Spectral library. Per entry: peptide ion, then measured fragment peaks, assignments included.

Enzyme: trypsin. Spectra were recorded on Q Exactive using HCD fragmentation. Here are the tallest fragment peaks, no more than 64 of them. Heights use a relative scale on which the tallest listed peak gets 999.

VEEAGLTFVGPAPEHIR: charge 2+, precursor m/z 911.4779
102.055 <77> <imm E>
110.071 <86> <imm H>
120.081 <115> <imm F>
127.087 <46>
129.103 <90>
130.086 <46>
136.076 <96>
143.118 <47>
147.113 <84>
169.096 <52> <int(PA)>
175.118 <165> <y1+>
183.114 <59>
183.149 <47>
185.165 <114>
193.097 <94>
201.088 <78> <int(EA)>
201.122 <226> <a2+>
212.102 <56>
216.098 <208>
218.150 <67>
221.091 <108>
221.128 <49> <int(TF-CO)>
229.117 <345> <b2+>
241.080 <59> <int(EE-H2O)>
242.149 <63> <int(AGL)>
249.123 <76> <int(TF)>
254.149 <96> <int(VGP)>
258.106 <97> <int(EAG)>
259.093 <58> <int(EE)>
288.203 <104> <y2+>
312.118 <92> <int(EEA-H2O)>
325.186 <67> <int(VGPA)>
329.181 <57>
330.128 <81> <int(EEA)>
334.175 <81>
343.199 <62> <int(AGLT)>
344.197 <69>
353.180 <91>
358.160 <135> <b3+>
369.138 <106>
425.260 <131> <y3+>
428.287 <127>
436.217 <52>
444.278 <70>
454.226 <91>
500.230 <60>
553.291 <52> <y10-NH3++>
571.306 <74>
581.294 <55> <b6-H2O+>
583.283 <50>
651.349 <199> <y5+>
716.317 <72>
819.316 <48>
819.445 <480> <y7+>
829.396 <54>
859.445 <55> <y8-NH3+>
876.466 <999> <y8+>
975.529 <301> <y9+>
976.712 <49>
1122.604 <235> <y10+>
1123.589 <164>
1223.654 <232> <y11+>
1409.039 <51>
1726.623 <58>
Reliability: high

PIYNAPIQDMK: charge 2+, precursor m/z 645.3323
101.071 <30> <imm Q>
104.053 <39> <imm M>
110.071 <152>
120.080 <68>
129.102 <178> <y1-H2O+>
130.064 <76>
130.086 <136> <y1-NH3+>
136.075 <267> <imm Y>
143.118 <53>
147.112 <173> <y1+>
157.096 <67>
159.091 <63>
169.097 <36> <int(AP)>
173.128 <28>
175.086 <88>
175.119 <65>
181.096 <37>
183.113 <33>
183.148 <999> <a2+>
185.091 <30>
187.143 <37>
201.122 <99>
209.103 <56>
211.143 <369> <b2+>
223.155 <28>
229.117 <29>
244.092 <39> <int(QD)>
249.159 <27>
255.145 <30>
272.170 <69>
273.134 <80>
278.113 <70> <int(YN)>
278.151 <145> <y2+>
284.101 <34>
292.128 <45>
294.143 <30>
301.128 <38>
312.154 <38>
339.201 <67> <int(PIQ)>
344.141 <36>
345.144 <38>
349.150 <30> <int(YNA)>
374.205 <47> <b3+>
393.179 <46> <y3+>
395.695 <27>
454.227 <148> <int(PIQD)>
488.251 <42> <b4+>
504.212 <47> <y4-NH3+>
521.234 <55> <y4+>
522.246 <26>
531.284 <30>
559.284 <64> <b5+>
585.265 <27> <int(PIQDM)>
617.337 <98>
731.372 <220> <y6+>
790.375 <71>
802.401 <87> <y7+>
847.401 <95>
874.427 <29>
916.448 <88> <y8+>
988.482 <59>
1061.510 <29> <y9-H2O+>
1062.493 <29> <y9-NH3+>
1079.514 <160> <y9+>
Reliability: high

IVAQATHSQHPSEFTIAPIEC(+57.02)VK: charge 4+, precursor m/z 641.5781
110.071 <109> <imm H>
120.080 <105> <imm F>
121.023 <41>
129.102 <80> <y1-H2O+>
130.086 <48> <y1-NH3+>
136.075 <121>
141.101 <114> <int(AP-CO)>
147.112 <113> <y1+>
167.081 <55>
169.096 <51> <int(AP)>
183.148 <443> <int(PI-CO)>
185.164 <446> <a2+>
200.102 <80> <int(AQ)>
211.143 <188> <int(PI)>
213.159 <274> <b2+>
246.181 <102> <y2+>
281.780 <40>
290.078 <91> <int(EC(+57.02))>
299.171 <55> <int(VAQ)>
304.623 <43>
314.133 <66> <int(PSE)>
317.007 <44>
340.185 <145> <int(PIE)>
342.145 <53>
373.197 <810> <y6++>
403.161 <55> <int(IEC(+57.02))>
406.209 <264> <y3+>
408.715 <92> <y7++>
409.204 <80>
461.204 <79>
500.215 <124> <int(PIEC(+57.02))>
508.274 <66>
517.237 <118> <y4-H2O+>
535.252 <363> <y4+>
537.257 <94>
544.234 <168>
545.250 <45>
578.749 <72>
599.280 <125> <int(PIEC(+57.02)V)>
629.817 <67>
648.336 <313> <y5+>
648.434 <67>
684.828 <60> <b13-H2O++>
685.329 <96> <b13-NH3++>
693.836 <218> <b13++>
702.811 <169>
703.801 <58>
711.815 <70>
745.385 <999> <y6+>
745.863 <56>
747.383 <159>
753.365 <100>
767.367 <182> <b14++>
795.873 <99>
808.891 <879> <b15-H2O++>
810.386 <103>
816.416 <193> <y7+>
817.886 <211> <b15++>
818.399 <226>
861.399 <69>
865.423 <64> <b16-H2O++>
874.921 <72>
937.488 <60>
1073.539 <179> <b10+>
Reliability: high

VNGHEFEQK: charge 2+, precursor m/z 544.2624
101.071 <204> <imm Q>
102.055 <84> <imm E>
110.071 <679> <imm H>
120.081 <107> <imm F>
127.087 <120>
129.066 <142>
129.102 <999> <y1-H2O+>
130.086 <384> <y1-NH3+>
147.112 <520> <y1+>
164.118 <82>
166.086 <124>
167.092 <100> <int(GH-CO)>
169.097 <160>
171.076 <64>
172.071 <71> <int(NG)>
178.061 <85>
195.087 <204> <int(GH)>
197.092 <89> <b2-NH3+>
203.102 <85>
212.103 <61>
214.118 <142> <b2+>
226.118 <72>
239.149 <76>
240.134 <165>
248.159 <82>
257.159 <230> <y2-H2O+>
258.143 <439> <y2-NH3+>
261.156 <87>
264.109 <85>
267.108 <157> <int(HE)>
275.170 <247> <y2+>
309.131 <97> <int(NGH)>
324.129 <170> <int(GHE)>
363.178 <129>
369.177 <89>
380.203 <114> <a4+>
382.661 <67>
386.202 <83> <y3-H2O+>
387.188 <65> <y3-NH3+>
404.212 <67> <y3+>
408.197 <82> <b4+>
409.195 <306> <y6++>
421.144 <86>
437.706 <179> <y7++>
469.192 <74>
477.700 <104>
486.212 <121> <y8-NH3++>
486.716 <147> <y8-NH3++ iso1>
494.726 <240> <y8++>
520.214 <78> <b5-NH3+>
535.757 <69>
537.239 <135> <b5+>
551.276 <226> <y4+>
557.243 <81>
600.240 <93>
601.314 <124>
680.320 <175> <y5+>
684.304 <71> <b6+>
714.283 <81>
715.274 <62>
730.351 <65>
796.325 <96> <b7-NH3+>
817.376 <78> <y6+>
874.402 <216> <y7+>
Reliability: high

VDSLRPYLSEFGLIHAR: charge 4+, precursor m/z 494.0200
102.055 <133> <imm E>
110.071 <222> <imm H>
115.086 <42>
120.081 <999> <imm F>
129.065 <46>
129.102 <143>
130.065 <93>
130.086 <60>
136.075 <161> <imm Y>
143.118 <98>
147.112 <98>
157.133 <90>
158.092 <53> <y1-NH3+>
169.097 <207>
173.127 <107> <int(SL-CO)>
175.118 <234> <y1+>
180.062 <119>
185.164 <60>
186.087 <82>
187.107 <171> <a2+>
189.086 <43> <int(SE-CO)>
192.110 <136> <y3++>
197.089 <76> <b2-H2O+>
197.128 <57>
199.180 <101>
201.122 <60> <int(SL)>
209.102 <59> <int(HA)>
211.118 <40>
215.102 <147> <b2+>
217.081 <75> <int(SE)>
233.128 <61> <int(PY-CO)>
243.094 <233>
246.155 <158> <y2+>
248.653 <97> <y4++>
261.122 <40> <int(PY)>
299.171 <44>
314.133 <133>
318.181 <44> <int(FGL)>
333.704 <56> <y6++>
357.224 <63> <int(SLR)>
366.184 <54> <y3-NH3+>
381.667 <53>
383.213 <324> <y3+>
407.236 <68> <y7++>
410.203 <58>
472.250 <54> <int(DSLR)>
496.298 <224> <y4+>
504.255 <45>
609.379 <77> <y5+>
617.336 <41>
633.296 <58>
648.833 <45>
666.400 <347> <y6+>
704.363 <41>
732.362 <90>
735.315 <39>
762.316 <83>
813.470 <172> <y7+>
817.442 <81>
845.442 <41>
942.493 <41>
946.485 <82>
1029.534 <80> <y9+>
1061.511 <67>
Reliability: high

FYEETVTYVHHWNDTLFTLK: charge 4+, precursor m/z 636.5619
102.055 <53> <imm E>
103.054 <62>
110.071 <170> <imm H>
119.049 <33>
120.081 <999> <imm F>
129.102 <149> <y1-H2O+>
130.065 <34>
130.086 <83> <y1-NH3+>
136.075 <849> <imm Y>
143.117 <25>
147.112 <141> <y1+>
159.091 <87> <imm W>
167.081 <33>
173.128 <121> <int(TV-CO)>
175.119 <49>
183.148 <54>
185.164 <24>
187.107 <23>
187.144 <40>
195.076 <43>
199.180 <32>
201.122 <57> <int(TV)>
202.085 <25>
211.143 <39>
213.086 <62> <int(ET-H2O)>
230.112 <40>
231.095 <62> <int(ET)>
237.124 <45> <int(TY-CO)>
241.081 <47> <int(EE-H2O)>
259.091 <43> <int(EE)>
260.195 <73> <y2+>
265.117 <135> <int(TY)>
275.123 <54> <int(HH)>
283.143 <380> <a2+>
293.112 <89> <int(YE)>
311.137 <84> <b2+>
324.117 <30>
342.128 <82>
360.142 <32>
361.243 <70> <y3+>
395.192 <32>
418.217 <60>
422.155 <32> <int(YEE)>
482.259 <32>
501.240 <24> <int(TYVH)>
508.310 <59> <y4+>
533.245 <31>
549.244 <27>
638.322 <52>
646.327 <39>
650.289 <24>
692.395 <28>
706.358 <65> <y11++>
722.437 <26> <y6+>
756.387 <24>
837.430 <37> <y13++>
837.922 <43>
887.941 <76> <y14++>
888.449 <102> <y14++ iso1>
894.359 <50>
988.503 <37>
1137.590 <54> <y9+>
1274.647 <45> <y10+>
1275.634 <31>
Reliability: high